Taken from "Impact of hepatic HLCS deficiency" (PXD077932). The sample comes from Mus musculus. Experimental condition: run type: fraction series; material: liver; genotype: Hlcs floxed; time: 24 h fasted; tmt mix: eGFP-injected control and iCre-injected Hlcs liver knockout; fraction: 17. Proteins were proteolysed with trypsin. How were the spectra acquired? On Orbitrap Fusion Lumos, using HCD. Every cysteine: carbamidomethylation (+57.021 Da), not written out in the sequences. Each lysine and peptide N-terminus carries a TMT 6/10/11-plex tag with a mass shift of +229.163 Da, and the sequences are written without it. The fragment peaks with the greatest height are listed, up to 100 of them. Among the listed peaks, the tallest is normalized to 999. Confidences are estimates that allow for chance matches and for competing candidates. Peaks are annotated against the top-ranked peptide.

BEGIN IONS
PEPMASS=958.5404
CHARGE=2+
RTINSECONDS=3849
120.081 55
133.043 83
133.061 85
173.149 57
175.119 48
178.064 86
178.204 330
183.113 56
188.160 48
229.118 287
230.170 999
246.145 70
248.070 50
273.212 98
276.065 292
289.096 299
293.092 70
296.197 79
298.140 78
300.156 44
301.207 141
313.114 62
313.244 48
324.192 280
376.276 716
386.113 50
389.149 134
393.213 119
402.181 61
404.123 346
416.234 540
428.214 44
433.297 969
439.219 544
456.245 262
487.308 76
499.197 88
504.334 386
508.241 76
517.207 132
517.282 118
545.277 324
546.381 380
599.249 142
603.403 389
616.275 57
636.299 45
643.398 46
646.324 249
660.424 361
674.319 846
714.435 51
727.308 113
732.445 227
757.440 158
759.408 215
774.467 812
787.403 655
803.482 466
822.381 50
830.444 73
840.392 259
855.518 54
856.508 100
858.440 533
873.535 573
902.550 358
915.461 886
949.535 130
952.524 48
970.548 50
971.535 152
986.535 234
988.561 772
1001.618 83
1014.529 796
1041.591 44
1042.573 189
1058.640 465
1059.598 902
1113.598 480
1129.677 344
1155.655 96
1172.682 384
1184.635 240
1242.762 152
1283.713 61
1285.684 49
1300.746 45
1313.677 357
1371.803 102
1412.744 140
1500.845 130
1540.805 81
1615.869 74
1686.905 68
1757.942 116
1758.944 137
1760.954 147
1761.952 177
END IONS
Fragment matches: 376.28 y1; 504.33 y2; 603.40 y3; 732.45 y4; 803.48 y5; 902.55 y6; 1001.62 y7; 1058.64 y8; 1129.68 y9; 1242.76 y10; 1371.80 y11; 1500.85 y12; 1615.87 y13; 301.21 b1; 416.23 b2; 545.28 b3; 674.32 b4; 787.40 b5; 858.44 b6; 915.46 b7; 1014.53 b8; 1113.60 b9; 1184.64 b10; 1313.68 b11; 1412.74 b12; 1540.81 b13; 487.31 y2-NH3; 714.44 y4-H2O; 273.21 a1; 517.28 a3; 646.32 a4; 759.41 a5; 830.44 a6; 986.54 a8; 1285.68 a11; 949.54 p-H2O 2+; 229.12 internal EV; 300.16 internal VAE; 428.21 internal AEVQ; 230.17 intact tag
Ranking: {"AN[Deamidated]EELAGVVAEVQK": "99%"}
PTMs: deamidation on N2 | Calculated monoisotopic mass: 1915.0668 Da | Precursor error: -0.3 ppm | Cleavages seen: 13 of 13 | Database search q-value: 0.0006